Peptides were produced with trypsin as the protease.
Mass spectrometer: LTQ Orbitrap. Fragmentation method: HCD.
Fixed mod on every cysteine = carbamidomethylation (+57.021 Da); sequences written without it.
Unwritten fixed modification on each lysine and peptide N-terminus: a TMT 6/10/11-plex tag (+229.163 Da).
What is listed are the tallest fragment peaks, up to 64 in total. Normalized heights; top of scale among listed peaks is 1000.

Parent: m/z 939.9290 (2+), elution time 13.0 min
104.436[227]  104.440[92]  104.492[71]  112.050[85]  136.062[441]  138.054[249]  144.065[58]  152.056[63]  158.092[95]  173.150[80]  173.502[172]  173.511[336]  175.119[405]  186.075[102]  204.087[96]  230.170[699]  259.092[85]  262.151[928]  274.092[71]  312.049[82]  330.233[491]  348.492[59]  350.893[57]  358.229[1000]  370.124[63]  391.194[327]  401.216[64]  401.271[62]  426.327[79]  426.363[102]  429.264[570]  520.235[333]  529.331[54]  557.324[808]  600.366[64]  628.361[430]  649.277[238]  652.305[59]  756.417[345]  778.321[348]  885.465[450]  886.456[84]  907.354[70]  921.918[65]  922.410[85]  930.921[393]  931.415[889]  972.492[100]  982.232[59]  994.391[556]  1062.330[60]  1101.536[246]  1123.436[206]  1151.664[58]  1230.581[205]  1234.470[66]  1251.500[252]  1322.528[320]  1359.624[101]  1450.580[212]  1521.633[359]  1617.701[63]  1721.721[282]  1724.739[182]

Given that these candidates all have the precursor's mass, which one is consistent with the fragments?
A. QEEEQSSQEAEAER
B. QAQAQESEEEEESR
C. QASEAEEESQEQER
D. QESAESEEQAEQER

The answer is B. Looking at matched b and y ions, we get 3 for A, 24 for B, 5 for C and 3 for D.

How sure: confident, 99%
Annotation: 158.092 y1-NH3; 175.119 y1; 230.170 cleaved tag; 259.092 internal EE; 262.151 y2; 330.233 a1; 358.229 b1; 391.194 y3; 401.271 a2; 429.264 b2; 520.235 y4; 529.331 a3; 557.324 b3; 600.366 a4; 628.361 b4; 649.277 y5; 756.417 b5; 778.321 y6; 885.465 b6; 907.354 y7; 930.921 p-H2O++; 931.415 p-NH3++; 972.492 b7; 994.391 y8; 1101.536 b8; 1123.436 y9; 1230.581 b9; 1234.470 y10-NH3; 1251.500 y10; 1322.528 y11; 1359.624 b10; 1450.580 y12; 1521.633 y13; 1617.701 b12